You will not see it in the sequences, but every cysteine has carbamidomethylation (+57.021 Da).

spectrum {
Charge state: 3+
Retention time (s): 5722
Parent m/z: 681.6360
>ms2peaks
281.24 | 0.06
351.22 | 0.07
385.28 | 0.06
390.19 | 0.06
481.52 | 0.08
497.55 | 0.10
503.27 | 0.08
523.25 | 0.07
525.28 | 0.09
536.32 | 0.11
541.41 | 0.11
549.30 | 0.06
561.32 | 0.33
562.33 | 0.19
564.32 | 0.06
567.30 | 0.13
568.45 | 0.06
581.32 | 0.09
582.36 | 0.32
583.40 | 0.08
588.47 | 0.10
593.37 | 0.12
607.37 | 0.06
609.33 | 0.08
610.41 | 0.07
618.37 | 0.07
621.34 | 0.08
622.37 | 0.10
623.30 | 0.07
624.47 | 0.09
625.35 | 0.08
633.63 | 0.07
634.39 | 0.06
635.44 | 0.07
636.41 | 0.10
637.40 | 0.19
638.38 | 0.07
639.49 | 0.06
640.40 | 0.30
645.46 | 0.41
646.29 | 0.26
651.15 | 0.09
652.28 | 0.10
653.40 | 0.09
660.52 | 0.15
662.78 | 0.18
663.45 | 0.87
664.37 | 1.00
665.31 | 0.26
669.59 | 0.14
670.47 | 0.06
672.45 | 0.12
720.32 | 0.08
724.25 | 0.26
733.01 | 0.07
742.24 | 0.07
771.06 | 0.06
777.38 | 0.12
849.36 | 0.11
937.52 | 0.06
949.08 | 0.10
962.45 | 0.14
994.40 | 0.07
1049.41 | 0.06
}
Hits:
#1 M[+15.9949]ELLGCELSGCSEPLGM[+15.9949]K [0.99]
PTMs: oxidation on M1 and oxidation on M17
Chemical formula: C82H139N21O31S4
Matched intensity: 21%
Cleavages seen: 10 of 17
Source protein: EGF-like repeat and discoidin I-like domain-containing protein 3 (EDIL3, O43854)
Location: 309-326
Taxon: Homo sapiens
Identified fragments: 351.22 -> y3; 561.32 -> y5; 777.38 -> y7; 937.52 -> y8; 994.40 -> y9; 497.55 -> y9(2+); 541.41 -> y10(2+); 662.78 -> y12(2+); 771.06 -> y14(2+); 390.19 -> b3; 503.27 -> b4; 720.32 -> b6; 849.36 -> b7; 962.45 -> b8; 1049.41 -> b9; 525.28 -> b9(2+); 672.45 -> y6-18

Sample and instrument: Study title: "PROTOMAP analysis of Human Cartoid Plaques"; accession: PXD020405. The analysed material came from Homo sapiens. Conditions of this sample: material: carotid atherosclerotic plaque tissue; clinical group: carotid atherosclerosis; method: SDS-PAGE in-gel tryptic digest, label-free LC-MS/MS; fraction: gel band 9. The peptides come from proteins digested with trypsin. Precursors were fragmented using CID. The fragment scans are low resolution (about ±0.5 m/z).